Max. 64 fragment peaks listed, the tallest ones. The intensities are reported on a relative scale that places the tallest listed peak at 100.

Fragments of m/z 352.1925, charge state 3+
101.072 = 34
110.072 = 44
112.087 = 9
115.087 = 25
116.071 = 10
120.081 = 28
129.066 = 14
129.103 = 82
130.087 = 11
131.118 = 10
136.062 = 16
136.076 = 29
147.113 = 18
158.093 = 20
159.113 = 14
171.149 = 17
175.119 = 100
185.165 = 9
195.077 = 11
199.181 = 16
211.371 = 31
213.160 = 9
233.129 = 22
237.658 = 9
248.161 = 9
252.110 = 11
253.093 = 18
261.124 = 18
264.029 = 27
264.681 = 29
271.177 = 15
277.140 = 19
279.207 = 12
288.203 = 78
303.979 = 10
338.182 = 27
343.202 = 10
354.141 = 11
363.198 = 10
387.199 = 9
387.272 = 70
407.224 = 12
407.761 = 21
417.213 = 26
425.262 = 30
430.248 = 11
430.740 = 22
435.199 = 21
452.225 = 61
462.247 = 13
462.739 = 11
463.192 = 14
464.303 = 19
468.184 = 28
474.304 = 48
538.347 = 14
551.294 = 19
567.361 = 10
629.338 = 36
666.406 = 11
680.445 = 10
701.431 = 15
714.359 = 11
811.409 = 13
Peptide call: TDHNLSVLR
How sure: near certain, 99%
Mods: none
Elemental formula: C44H75N15O15
Theoretical neutral mass: 1053.5567 Da
Precursor error: -1.0 ppm
Source protein: Protein mono-ADP-ribosyltransferase PARP12 (Parp12, Q8BZ20)
Location: 129-137
Taxon: Mus musculus
Residues the ladder does not order: T1-H3
Fragment annotation: 175.119 y(1) +R | 288.203 y(2) +L | 387.272 y(3) +V | 474.304 y(4) +S | 237.658 y(4)^2 | 701.431 y(6) +NL | 354.141 b(3) +TDH | 468.184 b(4) +N | 158.093 y(1)-NH3 | 271.177 y(2)-NH3 | 452.225 int(HNLS) | 110.072 imm(H) | 112.087 imm(R-NH3)

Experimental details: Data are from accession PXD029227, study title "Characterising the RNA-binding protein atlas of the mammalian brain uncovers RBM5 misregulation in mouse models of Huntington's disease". Taxon: Mus musculus. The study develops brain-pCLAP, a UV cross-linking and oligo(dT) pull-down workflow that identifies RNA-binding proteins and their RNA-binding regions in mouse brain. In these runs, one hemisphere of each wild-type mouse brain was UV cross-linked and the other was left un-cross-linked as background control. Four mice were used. Proteins were cut into peptides with trypsin. The fragments were produced by HCD.